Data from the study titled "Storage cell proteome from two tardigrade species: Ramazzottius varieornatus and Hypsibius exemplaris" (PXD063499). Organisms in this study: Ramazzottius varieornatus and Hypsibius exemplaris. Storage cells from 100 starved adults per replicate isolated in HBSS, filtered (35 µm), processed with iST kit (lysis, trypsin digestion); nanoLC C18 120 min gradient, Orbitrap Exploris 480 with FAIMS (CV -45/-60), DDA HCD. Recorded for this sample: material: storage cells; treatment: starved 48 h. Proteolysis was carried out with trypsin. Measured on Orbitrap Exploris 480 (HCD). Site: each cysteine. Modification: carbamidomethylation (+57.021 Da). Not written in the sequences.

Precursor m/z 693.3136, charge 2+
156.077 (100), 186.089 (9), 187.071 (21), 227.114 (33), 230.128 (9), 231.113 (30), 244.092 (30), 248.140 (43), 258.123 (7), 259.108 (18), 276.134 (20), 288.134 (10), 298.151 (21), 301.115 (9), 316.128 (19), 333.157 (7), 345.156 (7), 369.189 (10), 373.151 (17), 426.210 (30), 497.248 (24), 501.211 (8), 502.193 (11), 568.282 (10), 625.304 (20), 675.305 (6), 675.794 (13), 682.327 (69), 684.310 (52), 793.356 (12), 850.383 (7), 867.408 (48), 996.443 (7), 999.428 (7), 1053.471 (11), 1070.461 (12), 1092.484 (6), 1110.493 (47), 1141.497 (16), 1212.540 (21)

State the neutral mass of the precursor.
Neutral mass: 1384.613 Da; formula: (m/z − 1.00728) × 2.

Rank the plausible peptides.
QFGGEGQGGAAGAAAH [very high, 99%]

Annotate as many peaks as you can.
156.077: y1, 227.114: y2, 298.151: y3, 369.189: y4, 426.210: y5, 497.248: y6, 568.282: y7, 625.304: y8, 682.327: y9, 867.408: y11, 996.443: y12, 1053.471: y13, 1110.493: y14, 276.134: b2, 333.157: b3, 793.356: y10-NH3, 850.383: y11-NH3, 1092.484: y14-H2O, 258.123: b2-H2O, 259.108: b2-NH3, 316.128: b3-NH3, 373.151: b4-NH3, 501.211: b5-H2O, 502.193: b5-NH3, 999.428: b12-H2O, 1070.461: b13-H2O, 1141.497: b14-H2O, 1212.540: b15-H2O, 248.140: a2, 684.310: precursor-H2O++, 186.089: GQ internal, 187.071: GE internal, 244.092: GGE internal, 301.115: GGEG internal

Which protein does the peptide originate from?
Small ribosomal subunit protein eS17 (BV898_04849, A0A1W0X0V8, Hypsibius exemplaris), residues 146 to 161.

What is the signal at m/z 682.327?
For m/z 682.327, the assignment is y9: the last 9 residues (GGAAGAAAH), charge 1+.

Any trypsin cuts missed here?
No, none.

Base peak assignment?
m/z 156.077 is labelled y1, which refers to the last residue (H), charge 1+.